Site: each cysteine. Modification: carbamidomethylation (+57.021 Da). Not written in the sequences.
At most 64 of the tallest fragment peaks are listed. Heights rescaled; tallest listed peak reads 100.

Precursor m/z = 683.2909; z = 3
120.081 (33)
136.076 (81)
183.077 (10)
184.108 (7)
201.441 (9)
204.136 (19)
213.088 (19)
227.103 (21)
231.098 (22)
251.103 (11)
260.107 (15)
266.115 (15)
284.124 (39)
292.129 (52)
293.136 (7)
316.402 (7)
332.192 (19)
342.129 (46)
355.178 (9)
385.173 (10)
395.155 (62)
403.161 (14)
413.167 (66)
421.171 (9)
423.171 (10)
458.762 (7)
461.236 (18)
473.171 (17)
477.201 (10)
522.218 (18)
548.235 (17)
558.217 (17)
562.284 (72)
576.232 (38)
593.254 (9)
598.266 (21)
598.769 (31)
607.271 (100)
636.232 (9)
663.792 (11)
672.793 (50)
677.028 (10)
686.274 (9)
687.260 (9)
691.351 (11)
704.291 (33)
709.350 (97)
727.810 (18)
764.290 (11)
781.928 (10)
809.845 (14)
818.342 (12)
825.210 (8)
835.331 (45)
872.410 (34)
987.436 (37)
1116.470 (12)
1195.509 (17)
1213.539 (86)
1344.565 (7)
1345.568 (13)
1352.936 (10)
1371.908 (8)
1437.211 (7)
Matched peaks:
* 120.081 = Imm-F
* 136.076 = Imm-Y
* 183.077 = b2
* 204.136 = y2
* 213.088 = TE-H2O internal
* 227.103 = PE internal
* 231.098 = TE internal
* 260.107 = QM internal
* 266.115 = b3-H2O
* 284.124 = b3
* 292.129 = YQ internal
* 332.192 = y3
* 342.129 = PED internal
* 355.178 = y6(2+)
* 385.173 = a4
* 395.155 = b4-H2O
* 403.161 = EYQ-H2O internal
* 413.167 = b4
* 421.171 = EYQ internal
* 423.171 = YQM internal
* 461.236 = y4
* 473.171 = MPED internal
* 522.218 = TEYQ internal
* 548.235 = a5
* 558.217 = b5-H2O
* 562.284 = y5
* 576.232 = b5
* 598.266 = y10-H2O(2+)
* 598.769 = y10-NH3(2+)
* 607.271 = y10(2+)
* 663.792 = y11-H2O(2+)
* 672.793 = y11(2+)
* 686.274 = b6-H2O
* 687.260 = b6-NH3
* 691.351 = y6-H2O
* 704.291 = b6
* 709.350 = y6
* 727.810 = y12-H2O(2+)
* 809.845 = y13-NH3(2+)
* 818.342 = y13(2+)
* 835.331 = b7
* 872.410 = y7
* 987.436 = y8
* 1116.470 = y9
* 1195.509 = y10-H2O
* 1213.539 = y10
* 1344.565 = y11
Leading candidate: [-17.0265]-QATEYQMPEDYFTEQGK (almost certain)
Modifications: cyclisation to pyroglutamate on the N-terminus | Precursor error: -0.4 ppm | Intensity explained: 90% | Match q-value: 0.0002 | Source protein: Pre-mRNA-splicing factor ATP-dependent RNA helicase-like protein cdc28 (cdc28, Q10752) | Organism: Schizosaccharomyces pombe | Observed mass: 2046.851 Da | Residues the ladder does not order: Q1-A2, G16-K17

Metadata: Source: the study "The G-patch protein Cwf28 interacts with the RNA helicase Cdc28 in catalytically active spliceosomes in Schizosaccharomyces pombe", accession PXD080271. This sample is of Schizosaccharomyces pombe origin. Experimental condition: strain: h- cwf28-TAP::KanMX4; genotype: Cwf28 C-terminally TAP-tagged; material: tandem affinity purification eluate from cells; treatment: bait: Cwf28-TAP; medium: YE + 5S, 32 °C; extract: tandem affinity purification, tryptic digest. Cleavage enzyme: trypsin. Instrument used: LTQ Orbitrap Elite. Fragmentation used: HCD.